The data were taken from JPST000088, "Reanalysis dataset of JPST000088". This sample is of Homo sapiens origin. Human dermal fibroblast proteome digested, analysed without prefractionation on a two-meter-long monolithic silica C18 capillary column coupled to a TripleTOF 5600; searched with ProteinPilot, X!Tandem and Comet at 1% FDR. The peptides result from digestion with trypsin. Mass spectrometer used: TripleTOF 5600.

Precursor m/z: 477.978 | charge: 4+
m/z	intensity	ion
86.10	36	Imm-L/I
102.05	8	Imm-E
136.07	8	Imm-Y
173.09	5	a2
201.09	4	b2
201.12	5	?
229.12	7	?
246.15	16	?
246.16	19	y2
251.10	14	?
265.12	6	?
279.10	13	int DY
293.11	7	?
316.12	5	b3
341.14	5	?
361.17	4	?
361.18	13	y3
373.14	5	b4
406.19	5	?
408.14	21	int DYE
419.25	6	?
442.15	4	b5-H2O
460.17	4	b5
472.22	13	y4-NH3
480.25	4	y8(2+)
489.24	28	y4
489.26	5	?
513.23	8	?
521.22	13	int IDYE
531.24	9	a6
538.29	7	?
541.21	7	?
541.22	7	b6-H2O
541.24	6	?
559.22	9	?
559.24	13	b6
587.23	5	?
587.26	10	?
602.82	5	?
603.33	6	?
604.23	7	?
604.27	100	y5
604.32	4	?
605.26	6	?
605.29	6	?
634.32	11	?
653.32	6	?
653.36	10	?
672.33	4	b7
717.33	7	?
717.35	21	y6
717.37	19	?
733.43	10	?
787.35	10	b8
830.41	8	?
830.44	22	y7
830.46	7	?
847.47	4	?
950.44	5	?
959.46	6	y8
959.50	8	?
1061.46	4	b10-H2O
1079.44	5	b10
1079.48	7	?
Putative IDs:
1) AEDGSVIDYELIDQDAR | very strong
Mods: none | Calculated monoisotopic mass: 1907.8749 Da | Explained intensity: 60% | Backbone bonds with an ion: 14 of 16 | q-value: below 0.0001